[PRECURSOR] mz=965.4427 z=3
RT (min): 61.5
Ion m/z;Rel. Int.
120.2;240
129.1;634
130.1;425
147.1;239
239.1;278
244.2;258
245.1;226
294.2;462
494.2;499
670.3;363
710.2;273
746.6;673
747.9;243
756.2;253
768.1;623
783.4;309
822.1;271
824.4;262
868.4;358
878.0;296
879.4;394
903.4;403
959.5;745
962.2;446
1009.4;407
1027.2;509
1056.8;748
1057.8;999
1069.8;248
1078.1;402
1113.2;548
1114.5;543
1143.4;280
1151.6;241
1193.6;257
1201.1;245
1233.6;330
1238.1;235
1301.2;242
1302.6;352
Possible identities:
1) STAGDTHLGGEDFDNRMVNHFVAEFK (90%)
PTMs: none
Elemental formula: C125H184N36O42S
Share of listed intensity explained: 54%
Peaks accounted for:
- imm F, 120.2
- y1-H2O, 129.1
- y1, 147.1
- y2, 294.2
- y4, 494.2
- b7, 670.3
- y12²⁺, 746.6
- b21³⁺, 768.1
- b8, 783.4
- y21³⁺ or b9-H2O, 822.1
- y23³⁺ or b10-H2O, 879.4
- precursor-H2O³⁺, 959.5
- b19²⁺, 1009.4
- y18²⁺, 1056.8
- b20-NH3²⁺, 1069.8
- b20²⁺, 1078.1
- y19²⁺, 1113.2
- b21²⁺, 1151.6
- b22²⁺, 1201.1
- b24²⁺, 1301.2

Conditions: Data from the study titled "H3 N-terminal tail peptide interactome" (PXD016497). The biological source of the sample is Xenopus laevis. Conditions of this sample: material: egg extract; extract: biotinylated H3.3 N-terminal tail peptide pull-down, streptavidin beads. The protease used was trypsin. The fragmentation method was HCD, and the measurements were made on Orbitrap Fusion. MS2 resolution: low (0.5 m/z tolerance).